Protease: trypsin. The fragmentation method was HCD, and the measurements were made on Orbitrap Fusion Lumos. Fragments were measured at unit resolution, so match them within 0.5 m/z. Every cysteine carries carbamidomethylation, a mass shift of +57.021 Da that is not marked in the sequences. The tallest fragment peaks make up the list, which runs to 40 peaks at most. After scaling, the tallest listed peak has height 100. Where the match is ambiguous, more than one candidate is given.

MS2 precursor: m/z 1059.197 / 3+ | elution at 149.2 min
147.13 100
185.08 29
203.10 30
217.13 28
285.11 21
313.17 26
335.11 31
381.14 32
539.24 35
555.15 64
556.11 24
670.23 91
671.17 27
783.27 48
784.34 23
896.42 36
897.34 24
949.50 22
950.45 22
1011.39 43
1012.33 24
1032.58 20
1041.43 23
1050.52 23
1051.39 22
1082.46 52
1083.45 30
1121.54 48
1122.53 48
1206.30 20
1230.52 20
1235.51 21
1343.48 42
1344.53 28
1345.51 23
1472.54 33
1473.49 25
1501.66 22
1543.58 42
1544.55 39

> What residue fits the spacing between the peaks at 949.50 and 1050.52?
It works out to 101.02, which fits threonine (T) (residue mass 101.05).

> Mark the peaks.
- 335.11: y2 +CR
- 555.15: y4 +GY
- 670.23: y5 +D
- 783.27: y6 +I
- 896.42: y7 +L
- 1011.39: y8 +D
- 1082.46: y9 +A
- 1343.48: y11 +NM[Oxidation]
- 1472.54: y12 +E
- 1543.58: y13 +A
- 185.08: b2 +IA
- 313.17: b4 +GA
- 539.24: b6 +PE
- 949.50: b10
- 1050.52: b11 +T
- 1121.54: b12 +A
- 1501.66: b29^2+
- 1032.58: b11-H2O
- 285.11: a4
- 556.11: y4 isotope
- 671.17: y5 isotope
- 784.34: y6 isotope
- 897.34: y7 isotope
- 1012.33: y8 isotope
- 1083.45: y9 isotope
- 1344.53: y11 isotope
- 1473.49: y12 isotope
- 1544.55: y13 isotope

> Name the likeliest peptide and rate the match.
  IAGAPEPLTVTAPSLTIAENM[Oxidation]ADLIDGYCR	99%

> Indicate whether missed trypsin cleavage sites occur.
No.